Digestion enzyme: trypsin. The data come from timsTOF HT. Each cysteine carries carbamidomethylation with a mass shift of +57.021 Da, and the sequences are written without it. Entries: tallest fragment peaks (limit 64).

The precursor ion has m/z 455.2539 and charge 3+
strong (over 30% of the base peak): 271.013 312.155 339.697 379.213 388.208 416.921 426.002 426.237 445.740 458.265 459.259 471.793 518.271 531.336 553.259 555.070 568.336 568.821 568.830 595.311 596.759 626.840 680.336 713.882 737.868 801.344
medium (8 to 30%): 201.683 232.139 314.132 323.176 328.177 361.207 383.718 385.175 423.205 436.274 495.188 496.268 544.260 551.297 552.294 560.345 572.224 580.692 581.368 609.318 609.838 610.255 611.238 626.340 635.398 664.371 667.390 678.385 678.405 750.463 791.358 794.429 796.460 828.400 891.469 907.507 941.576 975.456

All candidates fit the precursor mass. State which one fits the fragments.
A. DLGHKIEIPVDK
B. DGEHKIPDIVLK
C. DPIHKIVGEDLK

Option A. How many b and y ions does each candidate match? 8 for A, 2 for B and 1 for C.

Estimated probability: 0.95
Marked peaks: y3 at 361.207; b7-H2O²⁺ at 388.208; y11³⁺ at 416.921; b4 at 423.205; y4 at 458.265; b5 at 551.297; y10²⁺ at 568.336; b11²⁺ at 609.318; b6 at 664.371; y7-NH3 at 796.460; y8 at 941.576